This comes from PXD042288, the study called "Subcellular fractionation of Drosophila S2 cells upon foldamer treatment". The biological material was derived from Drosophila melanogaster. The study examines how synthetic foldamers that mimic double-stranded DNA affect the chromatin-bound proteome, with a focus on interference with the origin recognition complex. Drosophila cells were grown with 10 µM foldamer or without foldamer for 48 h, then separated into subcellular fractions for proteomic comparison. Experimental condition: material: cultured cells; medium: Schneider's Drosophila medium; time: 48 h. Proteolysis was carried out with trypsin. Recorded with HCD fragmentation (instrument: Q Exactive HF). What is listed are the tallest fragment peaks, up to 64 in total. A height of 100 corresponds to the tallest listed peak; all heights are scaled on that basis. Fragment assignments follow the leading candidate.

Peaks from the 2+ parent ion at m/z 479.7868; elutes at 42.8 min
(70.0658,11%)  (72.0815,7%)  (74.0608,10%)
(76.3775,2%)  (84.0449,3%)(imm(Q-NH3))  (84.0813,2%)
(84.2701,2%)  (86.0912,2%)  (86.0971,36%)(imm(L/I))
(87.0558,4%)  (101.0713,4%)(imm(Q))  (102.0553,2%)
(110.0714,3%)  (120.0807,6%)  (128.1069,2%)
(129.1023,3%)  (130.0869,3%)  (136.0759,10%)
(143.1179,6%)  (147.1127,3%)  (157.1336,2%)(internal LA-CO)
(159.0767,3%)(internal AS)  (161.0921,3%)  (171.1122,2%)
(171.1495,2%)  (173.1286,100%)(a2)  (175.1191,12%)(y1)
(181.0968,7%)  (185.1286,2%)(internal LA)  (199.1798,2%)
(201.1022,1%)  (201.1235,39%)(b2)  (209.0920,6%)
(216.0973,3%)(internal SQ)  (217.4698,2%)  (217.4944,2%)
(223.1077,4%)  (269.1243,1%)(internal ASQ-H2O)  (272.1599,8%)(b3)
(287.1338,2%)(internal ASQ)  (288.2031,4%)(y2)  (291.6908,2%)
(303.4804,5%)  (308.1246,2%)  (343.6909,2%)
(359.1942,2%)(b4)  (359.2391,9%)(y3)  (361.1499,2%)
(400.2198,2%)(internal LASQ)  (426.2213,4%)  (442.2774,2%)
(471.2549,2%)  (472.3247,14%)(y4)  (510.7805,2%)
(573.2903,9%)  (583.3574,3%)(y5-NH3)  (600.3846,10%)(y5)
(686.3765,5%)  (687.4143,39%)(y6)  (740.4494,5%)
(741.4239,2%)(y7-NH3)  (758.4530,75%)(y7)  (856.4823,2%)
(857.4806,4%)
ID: SLASQLALR
Probability correct: 99%
Elemental formula: C41H75N13O13 | Monoisotopic mass: 957.5607 Da | Precursor mass error: -1.8 ppm | Cleavages seen: 7 of 8 | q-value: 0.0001 | Precursor neutral mass: 957.559 Da
Another precursor seems to contribute: EPTSYGIIFNHR, 3+, precursor 478.58. Ions: y3 426.2213, y4 573.2903, y5 686.3765, y7 856.4823